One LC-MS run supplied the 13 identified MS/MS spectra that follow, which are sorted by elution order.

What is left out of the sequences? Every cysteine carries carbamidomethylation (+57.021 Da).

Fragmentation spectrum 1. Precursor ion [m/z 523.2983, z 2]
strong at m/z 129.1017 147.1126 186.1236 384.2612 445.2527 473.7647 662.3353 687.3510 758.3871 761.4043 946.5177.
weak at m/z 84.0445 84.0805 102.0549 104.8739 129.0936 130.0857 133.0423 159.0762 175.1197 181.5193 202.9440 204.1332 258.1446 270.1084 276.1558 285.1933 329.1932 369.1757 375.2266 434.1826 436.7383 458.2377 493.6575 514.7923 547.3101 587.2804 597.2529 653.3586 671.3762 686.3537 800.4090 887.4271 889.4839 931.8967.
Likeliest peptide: VGKVDATVEK
Chance of being right: 99%
Next best: none close
Modifications: none | Chemical formula: C45H80N12O16 | Precursor error: +0.5 ppm | Intensity explained: 70% | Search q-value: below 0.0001
Peaks accounted for:
761.4043	y_7
129.1017	a_2
473.7647	y_9++
662.3353	y_6
186.1236	internal-GK
445.2527	y_8++
946.5177	y_9
147.1126	y_1
384.2612	b_4
84.0805	imm(K-NH3)
276.1558	y_2
547.3101	y_5
285.1933	b_3
258.1446	y_2-H2O
130.0857	y_1-NH3
671.3762	b_7
436.7383	y_8-NH3++
102.0549	imm(E)
653.3586	b_7-H2O
375.2266	y_3
514.7923	p-NH3++
84.0445	imm(E-H2O)

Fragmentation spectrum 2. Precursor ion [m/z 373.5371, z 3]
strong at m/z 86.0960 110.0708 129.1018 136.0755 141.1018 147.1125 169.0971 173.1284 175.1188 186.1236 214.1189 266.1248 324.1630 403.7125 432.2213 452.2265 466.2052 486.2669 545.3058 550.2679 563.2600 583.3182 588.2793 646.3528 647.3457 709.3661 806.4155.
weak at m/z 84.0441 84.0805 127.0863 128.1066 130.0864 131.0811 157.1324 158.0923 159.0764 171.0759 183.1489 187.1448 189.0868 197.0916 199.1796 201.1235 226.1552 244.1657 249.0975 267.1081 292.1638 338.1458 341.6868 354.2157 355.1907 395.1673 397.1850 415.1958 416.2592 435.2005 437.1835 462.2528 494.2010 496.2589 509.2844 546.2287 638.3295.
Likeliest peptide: VNVPAEHQPK
Chance of being right: 99%
Next best: none close
Modifications: none | Chemical formula: C49H79N15O15 | Precursor error: +1.3 ppm | Intensity explained: 41% | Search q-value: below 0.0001
Peaks accounted for:
186.1236	a_2
403.7125	y_7++
563.2600	internal-PAEHQ
129.1018	y_1-H2O
709.3661	y_6
806.4155	y_7
466.2052	internal-AEHQ
214.1189	b_2
147.1125	y_1
110.0708	imm(H)
84.0805	imm(K-NH3)
197.0916	b_2-NH3
244.1657	y_2
355.1907	y_6++
509.2844	y_4
638.3295	y_5
435.2005	internal-PAEH
395.1673	internal-EHQ
130.0864	y_1-NH3
354.2157	y_3-H2O
226.1552	y_2-H2O
338.1458	internal-AEH
84.0441	imm(E-H2O)

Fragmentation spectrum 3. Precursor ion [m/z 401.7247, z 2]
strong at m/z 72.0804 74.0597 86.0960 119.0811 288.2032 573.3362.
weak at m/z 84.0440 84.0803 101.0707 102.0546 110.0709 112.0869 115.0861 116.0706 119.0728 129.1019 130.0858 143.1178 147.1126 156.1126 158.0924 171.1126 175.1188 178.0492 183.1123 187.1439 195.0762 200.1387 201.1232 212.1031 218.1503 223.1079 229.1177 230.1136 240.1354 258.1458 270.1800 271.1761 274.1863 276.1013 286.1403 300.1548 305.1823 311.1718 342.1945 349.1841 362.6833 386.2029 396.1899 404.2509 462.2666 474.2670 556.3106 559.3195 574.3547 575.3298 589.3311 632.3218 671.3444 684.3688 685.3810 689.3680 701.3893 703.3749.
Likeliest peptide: TQVADLR
Chance of being right: 99%
Next best: none close
Modifications: none | Chemical formula: C33H59N11O12 | Precursor error: +0.5 ppm | Intensity explained: 60% | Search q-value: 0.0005
Peaks accounted for:
288.2032	y_2
72.0804	imm(V)
573.3362	y_5
86.0960	imm(L/I)
74.0597	a_1
230.1136	b_2
175.1188	y_1
474.2670	y_4
684.3688	y_6-NH3
84.0440	imm(Q-NH3)
271.1761	y_2-NH3
171.1126	internal-VA
143.1178	internal-VA-CO
158.0924	y_1-NH3
101.0707	imm(Q)
112.0869	imm(R-NH3)
386.2029	y_3-NH3
300.1548	internal-ADL
212.1031	b_2-H2O
342.1945	y_6-H2O++
556.3106	y_5-NH3
701.3893	y_6
311.1718	b_3-H2O
Further peaks fit a co-eluting peptide: VEGIVSAK (2+), giving y_1 147.1126, y_2 218.1503, b_2 229.1177, b_3 286.1403, y_3 305.1823, y_4 404.2509, y_6 574.3547

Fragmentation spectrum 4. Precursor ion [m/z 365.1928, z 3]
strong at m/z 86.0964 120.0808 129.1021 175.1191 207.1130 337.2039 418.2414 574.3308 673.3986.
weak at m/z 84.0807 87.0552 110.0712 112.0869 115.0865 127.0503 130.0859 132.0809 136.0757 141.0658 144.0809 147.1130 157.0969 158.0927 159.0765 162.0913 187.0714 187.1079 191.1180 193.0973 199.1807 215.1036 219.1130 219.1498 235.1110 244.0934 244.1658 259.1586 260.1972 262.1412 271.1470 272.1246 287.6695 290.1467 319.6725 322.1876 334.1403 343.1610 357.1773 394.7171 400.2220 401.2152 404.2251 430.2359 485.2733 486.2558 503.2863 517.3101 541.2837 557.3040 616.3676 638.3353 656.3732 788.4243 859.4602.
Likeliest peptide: SFADVGVKDR
Chance of being right: 99%
Next best: none close
Modifications: none | Chemical formula: C47H76N14O16 | Precursor error: +0.2 ppm | Intensity explained: 73% | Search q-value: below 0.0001
Peaks accounted for:
207.1130	a_2
574.3308	y_5
120.0808	imm(F)
175.1191	y_1
337.2039	y_6++
418.2414	y_3
129.1021	internal-VG-CO
673.3986	y_6
287.6695	y_5++
187.1079	internal-DV-CO
788.4243	y_7
517.3101	y_4
430.2359	y_8++
187.0714	internal-AD
84.0807	imm(K-NH3)
394.7171	y_7++
191.1180	internal-FA-CO
159.0765	internal-AD-CO
290.1467	y_2
334.1403	internal-FAD
557.3040	y_5-NH3
235.1110	b_2
401.2152	y_3-NH3
219.1130	internal-FA
859.4602	y_8
157.0969	internal-VG
400.2220	internal-GVKD
272.1246	internal-DVG
259.1586	y_4++
343.1610	internal-ADVG
215.1036	internal-DV
158.0927	y_1-NH3
656.3732	y_6-NH3
112.0869	imm(R-NH3)

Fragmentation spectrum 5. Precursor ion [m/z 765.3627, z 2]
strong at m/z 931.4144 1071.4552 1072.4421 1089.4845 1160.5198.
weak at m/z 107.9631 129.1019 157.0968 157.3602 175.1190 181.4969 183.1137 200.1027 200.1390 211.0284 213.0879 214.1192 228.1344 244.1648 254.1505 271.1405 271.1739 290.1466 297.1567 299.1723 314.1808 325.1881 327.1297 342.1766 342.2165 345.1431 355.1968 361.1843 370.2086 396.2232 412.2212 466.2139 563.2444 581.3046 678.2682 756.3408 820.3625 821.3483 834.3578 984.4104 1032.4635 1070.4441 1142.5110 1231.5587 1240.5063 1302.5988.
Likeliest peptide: VGAAAAGTPGVDSDADR
Chance of being right: 99%
Next best: none close
Modifications: none | Chemical formula: C61H100N20O26 | Precursor error: -0.6 ppm | Intensity explained: 69% | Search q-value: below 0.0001
Peaks accounted for:
931.4144	y_9
1089.4845	y_11
1160.5198	y_12
271.1405	internal-GAAA
1231.5587	y_13
175.1190	y_1
228.1344	b_3
563.2444	y_5
361.1843	y_3
1032.4635	y_10
1142.5110	y_12-H2O
370.2086	b_5
157.0968	b_2
290.1466	y_2
299.1723	b_4
834.3578	y_8
355.1968	internal-TPGV
342.2165	a_5
200.1027	internal-GAA
254.1505	internal-PGV
1302.5988	y_14
678.2682	y_6
581.3046	b_8-H2O
466.2139	y_9++
214.1192	internal-AAA
129.1019	a_2
200.1390	a_3

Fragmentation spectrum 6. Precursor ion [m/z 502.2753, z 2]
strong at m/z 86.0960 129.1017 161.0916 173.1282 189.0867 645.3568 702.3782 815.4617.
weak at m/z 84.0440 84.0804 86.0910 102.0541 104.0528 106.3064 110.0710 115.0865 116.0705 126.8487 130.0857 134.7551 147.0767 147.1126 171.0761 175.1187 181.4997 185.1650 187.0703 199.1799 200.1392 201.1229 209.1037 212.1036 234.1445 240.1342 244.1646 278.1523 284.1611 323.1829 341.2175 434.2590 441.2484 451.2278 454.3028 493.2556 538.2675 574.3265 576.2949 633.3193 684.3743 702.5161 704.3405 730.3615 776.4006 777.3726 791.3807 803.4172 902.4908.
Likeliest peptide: TSLGPNSLSK
Chance of being right: 99%
Next best: none close
Modifications: none | Chemical formula: C42H74N12O16 | Precursor error: +1.5 ppm | Intensity explained: 62% | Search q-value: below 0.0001
Peaks accounted for:
86.0960	imm(L/I)
702.3782	y_7
173.1282	internal-SL-CO
645.3568	y_6
129.1017	y_1-H2O
815.4617	y_8
161.0916	a_2
189.0867	b_2
147.1126	y_1
323.1829	y_6++
84.0804	imm(K-NH3)
902.4908	y_9
201.1229	internal-SL
434.2590	y_4
130.0857	y_1-NH3
284.1611	b_3-H2O
212.1036	internal-PN
234.1445	y_2
171.0761	b_2-H2O

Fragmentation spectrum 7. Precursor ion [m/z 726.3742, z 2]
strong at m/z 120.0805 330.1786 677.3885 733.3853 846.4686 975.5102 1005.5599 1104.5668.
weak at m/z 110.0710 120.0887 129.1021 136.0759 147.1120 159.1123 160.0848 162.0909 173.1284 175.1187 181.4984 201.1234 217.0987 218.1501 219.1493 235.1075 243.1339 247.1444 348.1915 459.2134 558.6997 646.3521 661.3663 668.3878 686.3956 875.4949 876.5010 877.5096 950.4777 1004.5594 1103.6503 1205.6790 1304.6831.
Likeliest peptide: FSLEEISSQNVAK
Chance of being right: 99%
Next best: none close
Modifications: none | Chemical formula: C63H102N16O23 | Precursor error: +2.4 ppm | Intensity explained: 41% | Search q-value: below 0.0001
Peaks accounted for:
733.3853	y_7
975.5102	y_9
846.4686	y_8
120.0805	imm(F)
330.1786	b_3-H2O
646.3521	y_6
218.1501	y_2
235.1075	b_2
243.1339	internal-LE
129.1021	y_1-H2O
147.1120	y_1
348.1915	b_3
217.0987	b_2-H2O
201.1234	y_2-NH3

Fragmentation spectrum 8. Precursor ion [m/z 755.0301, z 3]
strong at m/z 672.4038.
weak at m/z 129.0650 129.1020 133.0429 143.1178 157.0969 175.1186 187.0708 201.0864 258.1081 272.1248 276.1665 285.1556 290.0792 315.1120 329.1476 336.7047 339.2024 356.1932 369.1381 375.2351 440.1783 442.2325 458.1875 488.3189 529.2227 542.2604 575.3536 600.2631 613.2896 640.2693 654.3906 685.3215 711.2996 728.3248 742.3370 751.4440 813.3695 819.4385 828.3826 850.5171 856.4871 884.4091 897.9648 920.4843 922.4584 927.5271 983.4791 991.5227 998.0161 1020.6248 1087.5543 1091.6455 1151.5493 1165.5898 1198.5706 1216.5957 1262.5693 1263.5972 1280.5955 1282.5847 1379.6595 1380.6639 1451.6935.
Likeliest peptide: GVQAGEAEAAVECATM[Oxidation]PSIVTR
Chance of being right: 99%
Next best: none close
Modifications: oxidation on M16 | Chemical formula: C92H155N27O35S2 | Precursor error: +2.8 ppm | Intensity explained: 80% | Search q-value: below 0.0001
Peaks accounted for:
672.4038	y_6
285.1556	b_3
920.4843	y_8
819.4385	y_7
129.1020	a_2
1151.5493	y_10
856.4871	y_8-CH4SO
1280.5955	y_11
1087.5543	y_10-CH4SO
884.4091	b_10
991.5227	y_9
375.2351	y_3
927.5271	y_9-CH4SO
157.0969	b_2
1216.5957	y_11-CH4SO
276.1665	y_2
356.1932	b_4
175.1186	y_1
813.3695	b_9
336.7047	y_6++
575.3536	y_5
742.3370	b_8
201.0864	internal-EA
258.1081	internal-AGE
1380.6639	y_12 isotope
187.0708	internal-GE
983.4791	b_11
613.2896	b_7
133.0429	imm(C(cam))
272.1248	internal-AEA
1379.6595	y_12
290.0792	internal-EC
488.3189	y_4
542.2604	b_6
329.1476	internal-AGEA
654.3906	y_6-H2O
129.0650	internal-AG

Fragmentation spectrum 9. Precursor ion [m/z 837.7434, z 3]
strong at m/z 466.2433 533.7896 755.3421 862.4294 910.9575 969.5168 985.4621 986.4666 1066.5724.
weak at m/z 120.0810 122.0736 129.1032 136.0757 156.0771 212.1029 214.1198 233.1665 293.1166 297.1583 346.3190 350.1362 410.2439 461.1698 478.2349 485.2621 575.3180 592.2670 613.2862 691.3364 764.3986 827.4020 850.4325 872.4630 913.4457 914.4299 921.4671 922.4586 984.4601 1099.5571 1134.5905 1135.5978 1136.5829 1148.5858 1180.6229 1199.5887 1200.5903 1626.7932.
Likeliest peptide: EGYEIVPPPADYNPPPSSAAAAAAR
Chance of being right: 90%
Next best: none close
Modifications: none | Chemical formula: C112H167N29O37 | Precursor error: +0.2 ppm | Intensity explained: 56% | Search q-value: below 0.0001
Peaks accounted for:
910.9575	y_19++
1066.5724	y_12
862.4294	y_18++
969.5168	y_11
533.7896	y_12++
872.4630	y_10
485.2621	y_11++
478.2349	internal-PPPAD
136.0757	imm(Y)
691.3364	b_6
1180.6229	y_13
461.1698	b_4-H2O
592.2670	b_5
350.1362	b_3
212.1029	internal-NP
1626.7932	y_17
293.1166	internal-YE
214.1198	internal-AAA

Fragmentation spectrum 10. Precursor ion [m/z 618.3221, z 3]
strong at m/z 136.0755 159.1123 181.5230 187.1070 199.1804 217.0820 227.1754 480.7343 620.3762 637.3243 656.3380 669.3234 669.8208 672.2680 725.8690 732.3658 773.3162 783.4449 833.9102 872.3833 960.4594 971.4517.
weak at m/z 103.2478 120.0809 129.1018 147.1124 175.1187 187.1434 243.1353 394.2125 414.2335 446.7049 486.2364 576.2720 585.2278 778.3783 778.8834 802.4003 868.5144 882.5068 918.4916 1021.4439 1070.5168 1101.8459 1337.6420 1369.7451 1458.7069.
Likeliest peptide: LIAPPQYVVVTSCYDK
Chance of being right: 99%
Next best: none close
Modifications: only the fixed ones | Chemical formula: C85H133N19O25S | Precursor error: +0.2 ppm | Intensity explained: 46% | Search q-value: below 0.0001
Peaks accounted for:
773.3162	y_6
872.3833	y_7
971.4517	y_8
136.0755	imm(Y)
199.1804	a_2
783.4449	b_7
227.1754	b_2
672.2680	y_5
620.3762	b_6
129.1018	y_1-H2O
1070.5168	y_9
882.5068	b_8
778.8834	y_13++ isotope
1458.7069	y_12
394.2125	internal-APPQ
778.3783	y_13++
585.2278	y_4
147.1124	y_1
486.2364	y_8++

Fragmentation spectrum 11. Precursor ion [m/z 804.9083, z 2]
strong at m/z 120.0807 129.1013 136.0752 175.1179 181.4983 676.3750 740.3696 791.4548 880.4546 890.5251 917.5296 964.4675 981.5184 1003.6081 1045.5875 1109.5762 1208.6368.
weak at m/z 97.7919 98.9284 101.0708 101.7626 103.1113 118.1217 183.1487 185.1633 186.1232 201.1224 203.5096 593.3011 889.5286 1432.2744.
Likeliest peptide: TGQNVQQLFSM[Oxidation]IAR
Chance of being right: 90%
Next best: none close
Modifications: oxidation on M11 | Chemical formula: C68H113N21O22S | Precursor error: -4.3 ppm | Intensity explained: 37% | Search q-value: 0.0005
Peaks accounted for:
1109.5762	y_9
981.5184	y_8
120.0807	imm(F)
740.3696	y_6
676.3750	y_6-CH4SO
964.4675	y_8-NH3
175.1179	y_1
1208.6368	y_10
593.3011	y_5
101.0708	imm(Q)

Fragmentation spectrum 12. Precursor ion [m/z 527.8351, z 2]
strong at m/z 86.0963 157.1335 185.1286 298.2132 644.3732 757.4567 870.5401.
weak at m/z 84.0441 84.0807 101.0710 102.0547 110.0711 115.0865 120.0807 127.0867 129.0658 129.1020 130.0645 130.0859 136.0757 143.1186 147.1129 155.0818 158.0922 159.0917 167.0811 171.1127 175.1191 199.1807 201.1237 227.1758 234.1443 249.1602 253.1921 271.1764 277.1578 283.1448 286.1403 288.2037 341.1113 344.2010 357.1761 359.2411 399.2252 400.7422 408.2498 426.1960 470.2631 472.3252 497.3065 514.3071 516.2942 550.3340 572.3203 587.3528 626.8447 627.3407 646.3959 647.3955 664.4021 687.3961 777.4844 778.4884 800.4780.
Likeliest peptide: ALLLGDLALR
Chance of being right: 99%
Next best: none close
Modifications: none | Chemical formula: C48H87N13O13 | Precursor error: +1.0 ppm | Intensity explained: 79% | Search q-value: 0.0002
Peaks accounted for:
644.3732	y_6
757.4567	y_7
86.0963	imm(L/I)
870.5401	y_8
185.1286	b_2
157.1335	a_2
298.2132	b_3
472.3252	y_4
199.1807	internal-LL-CO
175.1191	y_1
587.3528	y_5
227.1758	internal-LL
627.3407	y_6-NH3
359.2411	y_3
288.2037	y_2
357.1761	internal-GDLA
286.1403	internal-LGD
143.1186	internal-LG-CO
399.2252	internal-LLGD
271.1764	y_2-NH3
171.1127	internal-LG
158.0922	y_1-NH3

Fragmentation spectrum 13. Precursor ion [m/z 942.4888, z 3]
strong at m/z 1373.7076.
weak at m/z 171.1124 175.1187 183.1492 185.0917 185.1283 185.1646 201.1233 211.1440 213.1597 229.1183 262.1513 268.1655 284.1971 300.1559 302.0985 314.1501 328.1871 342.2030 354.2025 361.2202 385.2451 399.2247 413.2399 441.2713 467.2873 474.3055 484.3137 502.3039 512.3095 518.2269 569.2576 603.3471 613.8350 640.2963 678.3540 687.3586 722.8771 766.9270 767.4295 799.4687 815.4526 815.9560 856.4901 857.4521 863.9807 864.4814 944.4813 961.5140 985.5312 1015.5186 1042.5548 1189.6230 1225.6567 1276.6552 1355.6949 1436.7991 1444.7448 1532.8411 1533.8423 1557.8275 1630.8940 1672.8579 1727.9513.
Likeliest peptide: ADDAPVAPFQSPPPPLPLASPQASGLER
Chance of being right: 90%
Next best: none close
Modifications: none | Chemical formula: C127H197N33O40 | Precursor error: +1.8 ppm | Intensity explained: 13% | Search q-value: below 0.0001
Peaks accounted for:
1225.6567	y_12
857.4521	y_8
944.4813	y_9
767.4295	y_15++ isotope
1015.5186	y_10
863.9807	y_17++
766.9270	y_15++
815.9560	y_16++ isotope
302.0985	b_3
1533.8423	y_15 isotope
175.1187	y_1
815.4526	y_16++
640.2963	b_7
569.2576	b_6
1532.8411	y_15
Further peaks fit a co-eluting peptide: VLDLAPSFGEGPVEIVSR (2+), giving b_2 213.1597, y_2 262.1513, b_3 328.1871, y_3 361.2202, b_4 441.2713, y_4 474.3055, b_5 512.3095, y_5 603.3471, y_7 799.4687, y_8 856.4901, y_9 985.5312, y_10 1042.5548, y_11 1189.6230, y_12 1276.6552, y_13 1373.7076, y_14 1444.7448, y_15 1557.8275, y_16 1672.8579

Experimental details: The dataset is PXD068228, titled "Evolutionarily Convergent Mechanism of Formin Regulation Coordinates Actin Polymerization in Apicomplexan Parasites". The sample is from Toxoplasma gondii ME49. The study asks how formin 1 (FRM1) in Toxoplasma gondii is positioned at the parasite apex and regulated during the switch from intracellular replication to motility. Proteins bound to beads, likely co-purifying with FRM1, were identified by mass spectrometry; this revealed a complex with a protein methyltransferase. Conditions of this sample: strain: ME49; extract: in-gel tryptic digest. The digest was prepared with trypsin. What were the spectra measured on? Orbitrap Eclipse.